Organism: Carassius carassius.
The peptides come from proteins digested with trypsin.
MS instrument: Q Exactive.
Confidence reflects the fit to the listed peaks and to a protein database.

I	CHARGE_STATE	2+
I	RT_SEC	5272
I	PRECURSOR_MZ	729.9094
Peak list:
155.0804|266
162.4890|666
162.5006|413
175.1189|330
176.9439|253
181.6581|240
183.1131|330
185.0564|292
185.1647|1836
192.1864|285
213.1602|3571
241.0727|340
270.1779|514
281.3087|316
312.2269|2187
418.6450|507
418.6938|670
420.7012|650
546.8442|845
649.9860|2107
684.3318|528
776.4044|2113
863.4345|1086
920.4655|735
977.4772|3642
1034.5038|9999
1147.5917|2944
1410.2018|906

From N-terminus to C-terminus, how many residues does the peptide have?
A total of 16 residues.

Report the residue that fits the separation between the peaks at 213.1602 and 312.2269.
Taking the difference yields 99.0667, in agreement with valine (V), residue mass 99.0684.

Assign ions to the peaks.
y1 (175.12), a2 (185.16), b2 (213.16), b3 (312.23), y8 (776.40), y9 (863.43), y10 (920.47), y11 (977.48), y12 (1034.50), y13 (1147.59)

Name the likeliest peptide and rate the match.
VLVLGGGSGGITMAAR 99%

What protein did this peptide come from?
Sulfide:quinone oxidoreductase, mitochondrial (LOC113067036, A0A6P6MEW1, Carassius auratus), residues 40 to 55.

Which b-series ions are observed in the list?
b2 and b3.

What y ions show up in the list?
y1, y8, y9, y10, y11, y12 and y13.

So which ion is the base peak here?
The peak at m/z 1034.5038 comes from y12, that is, the last 12 residues (GGGSGGITMAAR), charge 1+.